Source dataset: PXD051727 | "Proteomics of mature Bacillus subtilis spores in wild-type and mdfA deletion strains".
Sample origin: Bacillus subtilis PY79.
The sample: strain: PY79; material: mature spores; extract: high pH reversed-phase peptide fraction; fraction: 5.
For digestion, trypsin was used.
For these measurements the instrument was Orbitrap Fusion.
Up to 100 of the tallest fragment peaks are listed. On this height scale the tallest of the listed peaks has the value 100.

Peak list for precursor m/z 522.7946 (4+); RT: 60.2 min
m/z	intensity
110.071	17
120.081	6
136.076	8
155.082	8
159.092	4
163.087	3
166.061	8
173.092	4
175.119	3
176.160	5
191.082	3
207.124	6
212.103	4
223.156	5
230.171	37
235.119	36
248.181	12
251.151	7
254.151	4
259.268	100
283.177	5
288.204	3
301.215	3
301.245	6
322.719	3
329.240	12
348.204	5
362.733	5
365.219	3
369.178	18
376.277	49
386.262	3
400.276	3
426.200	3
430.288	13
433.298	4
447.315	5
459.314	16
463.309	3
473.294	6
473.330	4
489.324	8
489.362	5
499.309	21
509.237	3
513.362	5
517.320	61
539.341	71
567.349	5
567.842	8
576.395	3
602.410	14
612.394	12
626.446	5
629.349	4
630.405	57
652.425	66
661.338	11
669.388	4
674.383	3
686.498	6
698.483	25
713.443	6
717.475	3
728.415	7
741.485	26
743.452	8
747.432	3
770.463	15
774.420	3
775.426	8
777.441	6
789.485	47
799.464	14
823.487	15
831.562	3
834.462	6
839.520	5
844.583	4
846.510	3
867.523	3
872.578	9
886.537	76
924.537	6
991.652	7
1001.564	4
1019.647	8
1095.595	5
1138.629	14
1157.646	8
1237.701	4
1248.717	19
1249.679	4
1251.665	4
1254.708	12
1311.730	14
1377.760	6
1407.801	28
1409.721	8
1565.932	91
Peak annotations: y(5) = 886.537, y(2) = 539.341, y(3) = 652.425, b(3) = 517.320, b(4) = 630.405, y(1) = 376.277, y(4) = 789.485, tag ion = 230.171, internal PH = 235.119, b(3)-18 = 499.309, internal PGVD = 369.178, imm(H) = 110.071, b(6)-64 = 770.463, a(4) = 602.410, y(10) = 1311.730, b(10)-64 = 1138.629, b(2) = 430.288, y(9) = 1254.708, b(4)-18 = 612.394, b(1) = 329.240, a(3) = 489.324, b(13)^2+ = 775.426, internal GP = 155.082, y(8) = 1157.646, imm(Y) = 136.076, internal HL = 251.151, a(1) = 301.245, b(5) = 777.441, b(8)-64 = 924.537, internal PH-28 = 207.124, b(6) = 834.462, b(5)-64 = 713.443, internal PHL = 348.204, internal HL-28 = 223.156, internal PGV = 254.151, internal GPG = 212.103, y(6) = 1001.564
Best candidate: (+229.16)-VTSLM(+15.99)GPGVDPHLYK(+229.16) (very high, 99%)
Modifications: a TMT 6/10/11-plex tag on the N-terminus, oxidation on M5 and a TMT 6/10/11-plex tag on K15 | Chemical formula: C89[13C]8H156N20[15N]2O26S | Mass error: +0.1 ppm | Bonds covered: 13 of 14 | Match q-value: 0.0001 | Protein: Manganese-binding lipoprotein MntA (mntA, O34385) | Protein positions: 55-69 | Species: Bacillus subtilis | Observed mass: 2087.149 Da